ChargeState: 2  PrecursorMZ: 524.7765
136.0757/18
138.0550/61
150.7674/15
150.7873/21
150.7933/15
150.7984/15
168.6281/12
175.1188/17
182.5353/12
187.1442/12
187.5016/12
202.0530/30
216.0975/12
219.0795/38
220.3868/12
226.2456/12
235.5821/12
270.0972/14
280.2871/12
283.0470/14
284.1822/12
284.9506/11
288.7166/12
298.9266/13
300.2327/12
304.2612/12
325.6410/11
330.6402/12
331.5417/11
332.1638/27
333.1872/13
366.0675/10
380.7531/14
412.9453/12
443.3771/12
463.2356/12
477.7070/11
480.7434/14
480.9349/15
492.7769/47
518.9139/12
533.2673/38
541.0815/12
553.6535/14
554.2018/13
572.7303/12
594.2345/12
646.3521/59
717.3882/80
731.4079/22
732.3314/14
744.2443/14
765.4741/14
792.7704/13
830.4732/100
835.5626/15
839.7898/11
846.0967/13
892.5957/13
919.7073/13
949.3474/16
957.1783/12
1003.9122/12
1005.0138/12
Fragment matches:
175.1188	y1
219.0795	b2
332.1638	b3
333.1872	y3
480.7434	y9-NH3 2+
492.7769	parent-CH4SO 2+
533.2673	y5
646.3521	y6
717.3882	y7
830.4732	y8
What it could be:
1. AM[+15.9949]LALAEASR (confidence 0.99)
Mods: oxidation on M2 | Elemental formula: C43H77N13O15S | Calculated monoisotopic mass: 1047.5383 Da | Precursor error: +0.2 ppm | Explained intensity: 36% | Backbone bonds with an ion: 6 of 9 | Observed mass: 1047.538 Da

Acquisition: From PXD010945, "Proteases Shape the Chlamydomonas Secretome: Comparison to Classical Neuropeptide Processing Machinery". The sample was obtained from Chlamydomonas reinhardtii. Recorded for this sample: material: soluble secretome of mating gametes; extract: SDS-PAGE gel slice, tryptic digest. Peptides were produced with trypsin as the protease. Recorded on Orbitrap Fusion.